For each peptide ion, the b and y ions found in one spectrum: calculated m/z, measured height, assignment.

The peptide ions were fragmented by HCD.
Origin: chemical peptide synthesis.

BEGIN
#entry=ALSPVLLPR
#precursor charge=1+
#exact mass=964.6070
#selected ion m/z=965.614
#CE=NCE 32
| MZ | height [%] | annotation |
| --- | --- | --- |
| 175.119 | 20 | y_1 |
| 185.128 | 6 | b_2 |
| 272.172 | 71 | y_2 |
| 369.213 | 15 | b_4 |
| 385.256 | 27 | y_3 |
| 468.282 | 71 | b_5 |
| 498.340 | 18 | y_4 |
| 581.366 | 100 | b_6 |
| 694.450 | 58 | b_7 |
| 781.493 | 9 | y_7 |
END

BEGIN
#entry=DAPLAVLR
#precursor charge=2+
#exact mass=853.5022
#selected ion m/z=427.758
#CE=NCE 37
| MZ | height [%] | annotation |
| --- | --- | --- |
| 175.119 | 28 | y_1 |
| 187.071 | 6 | b_2 |
| 284.124 | 3 | b_3 |
| 288.203 | 7 | y_2 |
| 334.726 | 9 | y_6++ |
| 370.245 | 3 | y_7++ |
| 387.271 | 14 | y_3 |
| 458.309 | 100 | y_4 |
| 571.393 | 70 | y_5 |
| 668.445 | 26 | y_6 |
END

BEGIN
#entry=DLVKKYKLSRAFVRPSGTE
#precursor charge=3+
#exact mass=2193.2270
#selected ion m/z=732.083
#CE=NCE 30
| MZ | height [%] | annotation |
| --- | --- | --- |
| 148.060 | 5 | y_1 |
| 229.118 | 45 | b_2 |
| 328.187 | 9 | b_3 |
| 660.357 | 9 | y_12++ |
| 724.404 | 18 | y_13++ |
| 805.936 | 73 | y_14++ |
| 869.984 | 100 | y_15++ |
| 934.031 | 73 | y_16++ |
| 963.489 | 5 | y_9 |
| 983.565 | 23 | y_17++ |
END